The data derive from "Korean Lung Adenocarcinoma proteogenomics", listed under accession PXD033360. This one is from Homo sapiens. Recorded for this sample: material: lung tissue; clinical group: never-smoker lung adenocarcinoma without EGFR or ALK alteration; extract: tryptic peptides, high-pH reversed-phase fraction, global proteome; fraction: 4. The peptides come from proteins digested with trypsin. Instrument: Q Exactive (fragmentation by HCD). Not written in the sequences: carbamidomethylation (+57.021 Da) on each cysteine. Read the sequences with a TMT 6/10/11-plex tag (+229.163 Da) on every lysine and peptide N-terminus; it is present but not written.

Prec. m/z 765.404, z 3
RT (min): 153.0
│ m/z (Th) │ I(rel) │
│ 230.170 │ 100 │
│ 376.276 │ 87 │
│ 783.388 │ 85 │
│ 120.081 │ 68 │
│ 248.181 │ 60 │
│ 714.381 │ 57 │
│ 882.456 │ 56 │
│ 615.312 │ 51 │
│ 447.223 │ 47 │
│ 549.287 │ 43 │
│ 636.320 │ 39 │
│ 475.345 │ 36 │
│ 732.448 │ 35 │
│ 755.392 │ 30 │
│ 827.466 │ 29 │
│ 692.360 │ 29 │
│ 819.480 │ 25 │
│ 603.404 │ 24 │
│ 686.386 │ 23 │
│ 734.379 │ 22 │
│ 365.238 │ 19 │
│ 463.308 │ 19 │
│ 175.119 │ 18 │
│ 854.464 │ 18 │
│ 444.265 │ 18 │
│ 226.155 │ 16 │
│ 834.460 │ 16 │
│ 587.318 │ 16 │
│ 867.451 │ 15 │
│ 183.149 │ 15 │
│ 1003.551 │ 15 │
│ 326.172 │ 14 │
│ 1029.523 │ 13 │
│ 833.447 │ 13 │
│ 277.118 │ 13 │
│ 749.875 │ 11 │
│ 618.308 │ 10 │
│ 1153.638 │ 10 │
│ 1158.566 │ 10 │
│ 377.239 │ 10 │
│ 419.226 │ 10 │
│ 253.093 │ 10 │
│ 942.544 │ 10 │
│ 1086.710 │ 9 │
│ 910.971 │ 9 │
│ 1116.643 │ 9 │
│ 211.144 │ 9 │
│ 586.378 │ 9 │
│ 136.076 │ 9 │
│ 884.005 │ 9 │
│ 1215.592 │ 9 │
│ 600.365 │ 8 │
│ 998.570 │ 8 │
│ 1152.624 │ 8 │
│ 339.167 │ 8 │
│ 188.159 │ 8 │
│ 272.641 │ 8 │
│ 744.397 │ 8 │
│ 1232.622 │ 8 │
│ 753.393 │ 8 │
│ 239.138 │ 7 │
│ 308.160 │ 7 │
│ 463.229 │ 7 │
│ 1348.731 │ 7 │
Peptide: FGDSFVFEGM(ox)LSEQVK
Match confidence: 90%
Theoretical neutral mass: 2293.1706 Da
Explained intensity: 50%
Bonds covered: 13 of 15
Source protein: Formylglycine-generating enzyme (SUMF1, Q8NBK3)
Location: 152-167
Neutral mass: 2293.190 Da
Order not fixed by the main ion series: G2-D3, M10-L11
Assignments: y1 (376.276), y2 (475.345), y3 (603.404), y4 (732.448), y5 (819.480), b1 (377.239), b3 (549.287), b4 (636.320), b5 (783.388), b6 (882.456), b7 (1029.523), b8 (1158.566), b9 (1215.592), y3-NH3 (586.378), y10-CH4SO (1348.731), b4-H2O (618.308), a5 (755.392), a6 (854.464), imm(F) (120.081), intact tag (230.170)